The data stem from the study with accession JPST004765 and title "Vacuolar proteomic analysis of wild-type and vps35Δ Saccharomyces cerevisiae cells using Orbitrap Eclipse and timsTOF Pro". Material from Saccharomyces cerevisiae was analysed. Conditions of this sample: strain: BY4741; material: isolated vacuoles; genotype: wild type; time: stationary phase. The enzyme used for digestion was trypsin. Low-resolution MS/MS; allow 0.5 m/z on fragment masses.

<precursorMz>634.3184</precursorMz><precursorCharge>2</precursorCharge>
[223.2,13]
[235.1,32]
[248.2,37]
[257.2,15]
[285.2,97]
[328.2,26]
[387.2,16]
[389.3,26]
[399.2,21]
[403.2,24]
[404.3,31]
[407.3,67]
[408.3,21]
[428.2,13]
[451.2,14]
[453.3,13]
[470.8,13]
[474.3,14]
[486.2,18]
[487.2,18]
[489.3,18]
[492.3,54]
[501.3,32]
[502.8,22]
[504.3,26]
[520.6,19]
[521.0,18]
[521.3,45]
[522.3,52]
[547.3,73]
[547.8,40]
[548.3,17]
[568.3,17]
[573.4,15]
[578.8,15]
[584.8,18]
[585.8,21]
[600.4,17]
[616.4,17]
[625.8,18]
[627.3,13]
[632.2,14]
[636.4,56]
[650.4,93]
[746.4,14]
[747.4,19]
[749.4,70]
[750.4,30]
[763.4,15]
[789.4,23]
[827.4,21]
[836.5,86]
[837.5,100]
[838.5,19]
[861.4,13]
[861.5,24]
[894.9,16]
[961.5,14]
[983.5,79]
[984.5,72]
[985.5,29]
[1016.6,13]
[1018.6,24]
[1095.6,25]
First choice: VGQFSVENPYK
Confidence: confident
Mods: none | Elemental formula: C58H86N14O18 | Calculated monoisotopic mass: 1266.6245 Da | Backbone bonds with an ion: 7 of 10 | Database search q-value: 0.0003 | Protein match: NPC intracellular sterol transporter 1-related protein 1 (NCR1, Q12200) | Organism: Saccharomyces cerevisiae | Measured neutral mass: 1266.622 Da | Order taken from the database: G2-Q3, P9-K11
Peak labels: 257.2 is a3, 285.2 is b3, 389.3 is y3-H2O, 404.3 is a4, 407.3 is y3, 408.3 is y3 isotope, 492.3 is y8²⁺, 501.3 is b5-H2O, 504.3 is y4-NH3, 521.3 is y4, 584.8 is y10²⁺, 600.4 is b6-H2O, 650.4 is y5, 747.4 is b7, 749.4 is y6, 750.4 is y6 isotope, 836.5 is y7, 861.5 is b8, 983.5 is y8